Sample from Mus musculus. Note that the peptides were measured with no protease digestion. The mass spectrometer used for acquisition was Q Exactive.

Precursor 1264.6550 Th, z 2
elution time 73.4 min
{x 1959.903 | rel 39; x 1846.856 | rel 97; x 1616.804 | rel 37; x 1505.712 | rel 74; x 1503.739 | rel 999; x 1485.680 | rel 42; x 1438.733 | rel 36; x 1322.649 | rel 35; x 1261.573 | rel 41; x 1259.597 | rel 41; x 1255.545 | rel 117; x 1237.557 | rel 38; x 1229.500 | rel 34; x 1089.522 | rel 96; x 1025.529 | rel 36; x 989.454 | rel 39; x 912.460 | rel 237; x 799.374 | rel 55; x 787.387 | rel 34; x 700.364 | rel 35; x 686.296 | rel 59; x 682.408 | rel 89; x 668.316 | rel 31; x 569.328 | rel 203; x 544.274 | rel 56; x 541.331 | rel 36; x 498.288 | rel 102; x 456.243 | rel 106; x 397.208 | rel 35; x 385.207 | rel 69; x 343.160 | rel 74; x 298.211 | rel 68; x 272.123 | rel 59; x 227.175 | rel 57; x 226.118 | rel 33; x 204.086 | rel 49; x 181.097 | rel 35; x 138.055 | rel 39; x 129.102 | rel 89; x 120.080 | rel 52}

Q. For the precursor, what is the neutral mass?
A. 2527.295 Da = 2 × (m/z − 1.00728).

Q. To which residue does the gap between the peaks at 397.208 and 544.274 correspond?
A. The difference is 147.066, which corresponds to phenylalanine (F), residue mass 147.068.

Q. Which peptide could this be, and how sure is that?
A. LLAAEAIDDIPFGITSNSGVFSKY - 0.99

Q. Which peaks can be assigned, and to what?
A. 1503.74 (y14) | 912.46 (b9) | 569.33 (b6) | 498.29 (b5) | 1846.86 (y17) | 1089.52 (y10) | 682.41 (b7) | 343.16 (internal AAEA) | 385.21 (internal LAAE) | 298.21 (b3) | 272.12 (internal AAE) | 227.18 (b2) | 544.27 (y4) | 120.08 (imm(F)) | 1616.80 (y15) | 541.33 (a6) | 1025.53 (b10) | 700.36 (y6) | 397.21 (y3) | 787.39 (y7)

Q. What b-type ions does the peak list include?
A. b2, b3, b5, b6, b7, b9 and b10.

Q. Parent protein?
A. Protein disulfide-isomerase (P4hb, P09103), residues 175 to 198.

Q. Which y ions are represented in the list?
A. y3, y4, y6, y7, y10, y14, y15 and y17.

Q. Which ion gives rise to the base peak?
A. m/z 1503.739 corresponds to y14, i.e. the last 14 residues (PFGITSNSGVFSKY), charge 1+.